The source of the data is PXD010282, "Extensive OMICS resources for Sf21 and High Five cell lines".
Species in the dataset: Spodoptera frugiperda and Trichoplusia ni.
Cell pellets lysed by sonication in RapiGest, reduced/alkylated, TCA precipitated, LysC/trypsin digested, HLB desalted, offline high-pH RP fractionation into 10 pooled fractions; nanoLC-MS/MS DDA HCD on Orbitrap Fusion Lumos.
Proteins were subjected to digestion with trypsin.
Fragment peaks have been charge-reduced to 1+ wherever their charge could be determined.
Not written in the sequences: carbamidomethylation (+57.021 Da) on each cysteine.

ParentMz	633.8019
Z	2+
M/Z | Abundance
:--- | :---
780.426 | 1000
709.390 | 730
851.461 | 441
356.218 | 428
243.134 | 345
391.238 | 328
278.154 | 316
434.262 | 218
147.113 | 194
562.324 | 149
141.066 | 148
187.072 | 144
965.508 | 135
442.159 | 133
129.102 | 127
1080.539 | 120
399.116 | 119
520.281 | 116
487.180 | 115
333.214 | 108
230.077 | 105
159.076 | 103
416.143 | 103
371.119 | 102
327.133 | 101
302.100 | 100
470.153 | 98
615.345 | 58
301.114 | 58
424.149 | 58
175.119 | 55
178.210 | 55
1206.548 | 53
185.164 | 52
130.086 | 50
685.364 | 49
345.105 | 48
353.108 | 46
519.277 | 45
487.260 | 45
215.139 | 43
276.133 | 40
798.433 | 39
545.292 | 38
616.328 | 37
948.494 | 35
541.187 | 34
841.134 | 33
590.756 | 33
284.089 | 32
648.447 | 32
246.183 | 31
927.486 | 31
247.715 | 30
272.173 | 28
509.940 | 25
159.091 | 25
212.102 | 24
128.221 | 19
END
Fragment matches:
y1-H2O 129.10
y1-NH3 130.09
y1 147.11
a2 159.08
b2 187.07
int(DN) 230.08
y2 246.18
int(FQ) 276.13
b3-H2O 284.09
int(DNA) 301.11
b3 302.10
y3 333.21
int(DDN) 345.11
b4-NH3 399.12
b4 416.14
y4 434.26
b5-NH3 470.15
b5 487.18
b6-NH3 541.19
y5-NH3 545.29
y5 562.32
y6 709.39
y7 780.43
y8 851.46
y9 965.51
y10 1080.54
Possible peptides:
#1 ADDNAAFQTSVK, probability 99%
Modified residues: none
Molecular formula: C53H83N15O21
Theoretical neutral mass: 1265.5888 Da
Backbone bonds with an ion: 10 of 11
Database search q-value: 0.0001
Measured neutral mass: 1265.589 Da
Order not fixed by the main ion series: A1-D2